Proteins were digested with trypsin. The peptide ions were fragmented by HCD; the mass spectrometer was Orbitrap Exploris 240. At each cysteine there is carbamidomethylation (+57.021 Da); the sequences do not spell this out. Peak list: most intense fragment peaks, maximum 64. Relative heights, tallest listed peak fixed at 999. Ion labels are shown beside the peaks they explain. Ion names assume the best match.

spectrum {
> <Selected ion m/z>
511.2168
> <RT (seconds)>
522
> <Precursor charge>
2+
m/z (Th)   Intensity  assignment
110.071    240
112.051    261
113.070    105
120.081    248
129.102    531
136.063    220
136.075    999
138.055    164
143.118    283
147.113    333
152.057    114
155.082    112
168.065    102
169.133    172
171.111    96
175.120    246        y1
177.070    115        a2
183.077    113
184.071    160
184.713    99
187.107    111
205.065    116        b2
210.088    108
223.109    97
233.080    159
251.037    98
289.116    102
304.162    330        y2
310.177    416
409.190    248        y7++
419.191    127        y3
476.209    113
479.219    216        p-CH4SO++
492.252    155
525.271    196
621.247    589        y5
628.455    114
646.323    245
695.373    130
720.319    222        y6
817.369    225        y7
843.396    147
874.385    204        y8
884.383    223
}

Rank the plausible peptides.
#1 M(+15.99)GPVSDDER - confident, 99%

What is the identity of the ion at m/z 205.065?
m/z 205.065 is b2: the first 2 residues (MG), charge 1+.

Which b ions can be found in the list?
b2.